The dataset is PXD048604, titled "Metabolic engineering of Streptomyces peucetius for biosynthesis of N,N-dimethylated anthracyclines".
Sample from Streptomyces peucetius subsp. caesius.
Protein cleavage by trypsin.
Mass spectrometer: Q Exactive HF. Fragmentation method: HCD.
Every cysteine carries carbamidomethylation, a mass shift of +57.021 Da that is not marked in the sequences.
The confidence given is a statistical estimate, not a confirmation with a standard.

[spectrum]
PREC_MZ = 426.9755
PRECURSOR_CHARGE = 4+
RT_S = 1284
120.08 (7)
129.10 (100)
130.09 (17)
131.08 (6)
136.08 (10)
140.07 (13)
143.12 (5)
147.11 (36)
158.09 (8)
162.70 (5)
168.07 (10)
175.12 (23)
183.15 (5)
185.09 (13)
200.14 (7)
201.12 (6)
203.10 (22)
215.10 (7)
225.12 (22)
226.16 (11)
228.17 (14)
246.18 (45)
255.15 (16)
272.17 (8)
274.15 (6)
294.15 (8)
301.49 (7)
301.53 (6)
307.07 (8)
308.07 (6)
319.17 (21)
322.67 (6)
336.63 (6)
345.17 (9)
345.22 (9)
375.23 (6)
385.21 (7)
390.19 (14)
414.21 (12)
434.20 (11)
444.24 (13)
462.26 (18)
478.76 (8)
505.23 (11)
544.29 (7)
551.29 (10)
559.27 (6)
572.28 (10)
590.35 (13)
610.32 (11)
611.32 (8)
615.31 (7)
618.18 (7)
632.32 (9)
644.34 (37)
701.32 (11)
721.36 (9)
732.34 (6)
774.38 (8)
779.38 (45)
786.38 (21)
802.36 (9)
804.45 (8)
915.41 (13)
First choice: TEARGDTAVDVKTDVK
Conf.: 90%
PTMs: none; Chemical formula: C70H121N21O28; Theoretical neutral mass: 1703.8690 Da; Taxon: Streptomyces peucetius; Stretches of unproven order: T1-A8, T13-D14
Fragment assignments:
147.11 y1
246.18 y2
462.26 y4
590.35 y5
345.22 y6++
804.45 y7
802.36 b8
129.10 y1-H2O
130.09 y1-NH3
228.17 y2-H2O
444.24 y4-H2O
721.36 b14-H2O++
203.10 a2
774.38 a8
345.17 internal-KTD
385.21 internal-AVDV
414.21 internal-EARG